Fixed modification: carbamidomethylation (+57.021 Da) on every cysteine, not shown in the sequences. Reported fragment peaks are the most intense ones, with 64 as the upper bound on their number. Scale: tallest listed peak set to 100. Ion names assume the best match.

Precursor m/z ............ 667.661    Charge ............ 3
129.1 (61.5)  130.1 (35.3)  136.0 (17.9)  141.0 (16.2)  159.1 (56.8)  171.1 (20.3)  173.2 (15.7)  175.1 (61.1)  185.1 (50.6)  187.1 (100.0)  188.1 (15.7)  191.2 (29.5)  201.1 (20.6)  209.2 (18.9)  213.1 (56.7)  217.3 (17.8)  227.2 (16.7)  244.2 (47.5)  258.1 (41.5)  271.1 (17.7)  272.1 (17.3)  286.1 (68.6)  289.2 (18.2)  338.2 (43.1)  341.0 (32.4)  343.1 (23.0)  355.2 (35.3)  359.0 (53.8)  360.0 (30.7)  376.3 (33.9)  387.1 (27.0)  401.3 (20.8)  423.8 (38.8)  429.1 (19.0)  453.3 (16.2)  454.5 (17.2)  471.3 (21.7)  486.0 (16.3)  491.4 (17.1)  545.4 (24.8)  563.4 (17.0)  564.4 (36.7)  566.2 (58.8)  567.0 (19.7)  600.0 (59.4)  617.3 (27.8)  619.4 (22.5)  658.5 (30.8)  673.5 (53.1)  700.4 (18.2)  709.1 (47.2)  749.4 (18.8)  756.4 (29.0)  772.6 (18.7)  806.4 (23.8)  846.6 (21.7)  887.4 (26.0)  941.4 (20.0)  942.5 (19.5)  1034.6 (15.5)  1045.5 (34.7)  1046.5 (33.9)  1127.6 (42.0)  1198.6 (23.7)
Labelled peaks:
y4: 376.3
y5: 491.4
y6: 619.4
y7: 756.4
y9: 941.4
y9++: 471.3
y11: 1127.6
y11++: 564.4
y12: 1198.6
y12++: 600.0
y13++: 673.5
y14++: 709.1
b2: 187.1
b3: 286.1
y1-H2O: 129.1
y2-NH3: 201.1
y15-H2O++: 749.4
a2: 159.1
a3: 258.1
Leading candidate: GEVLSVAFAGEGQHQDTGAK
P(correct): 99%
Bonds covered: 11 of 19
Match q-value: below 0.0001
Source protein: FeS assembly protein SufB (sufB, A0QWZ9)
Organism: Mycolicibacterium smegmatis
Measured neutral mass: 1999.961 Da
Order not fixed by the main ion series: G1-E2, L4-V6, G10-E11, G12-Q13, T17-K20

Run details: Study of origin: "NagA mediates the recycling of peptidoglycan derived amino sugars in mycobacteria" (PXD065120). Derived from Mycolicibacterium smegmatis. The peptides come from proteins digested with trypsin. For these measurements the instrument was Orbitrap Fusion. Fragment tolerance: 0.5 m/z.